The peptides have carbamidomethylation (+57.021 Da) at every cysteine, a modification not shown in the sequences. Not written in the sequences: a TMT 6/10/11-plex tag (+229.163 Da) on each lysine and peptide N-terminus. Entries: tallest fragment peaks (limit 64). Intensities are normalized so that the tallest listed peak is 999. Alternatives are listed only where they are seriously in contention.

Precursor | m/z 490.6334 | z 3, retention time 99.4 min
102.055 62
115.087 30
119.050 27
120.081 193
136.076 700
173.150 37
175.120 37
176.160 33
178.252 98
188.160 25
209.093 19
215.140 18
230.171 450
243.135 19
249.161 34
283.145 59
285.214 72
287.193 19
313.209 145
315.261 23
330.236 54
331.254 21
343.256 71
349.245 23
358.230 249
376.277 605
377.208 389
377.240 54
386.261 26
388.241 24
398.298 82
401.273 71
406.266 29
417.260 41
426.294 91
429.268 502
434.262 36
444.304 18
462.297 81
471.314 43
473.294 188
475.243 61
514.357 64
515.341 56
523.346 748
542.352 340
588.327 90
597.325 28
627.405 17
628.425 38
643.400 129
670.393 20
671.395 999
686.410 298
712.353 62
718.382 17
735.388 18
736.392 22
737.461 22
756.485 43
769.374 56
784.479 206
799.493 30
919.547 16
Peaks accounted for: y1 376.28 | y2 523.35 | y3 686.41 | y4 799.49 | b1 358.23 | b2 429.27 | b3 542.35 | b4 671.40 | b5 784.48 | a1 330.24 | a2 401.27 | a3 514.36 | a4 643.40 | a5 756.49 | internal LE-CO 215.14 | internal LE 243.14 | immonium E 102.06 | immonium F 120.08 | immonium Y 136.08 | cleaved tag 230.17
Match: QALEIYFK (prob. 0.99)
Calculated monoisotopic mass: 1468.8695 Da | Intensity explained: 71% | Bond coverage: 7 of 7 | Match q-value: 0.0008 | From protein: NAD-dependent epimerase/dehydratase (Dhaf_4463, B8FVR4) | Species: Desulfitobacterium hafniense | Neutral mass: 1468.878 Da

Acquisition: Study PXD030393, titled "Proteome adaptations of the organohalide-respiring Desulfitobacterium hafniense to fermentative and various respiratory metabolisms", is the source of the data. The sample originates from Desulfitobacterium hafniense DCB-2. Recorded for this sample: strain: DCB-2; material: cells; extract: OFF-Gel peptide fraction; fraction: 06. The peptides result from digestion with trypsin. Acquired on Orbitrap Fusion Lumos with HCD.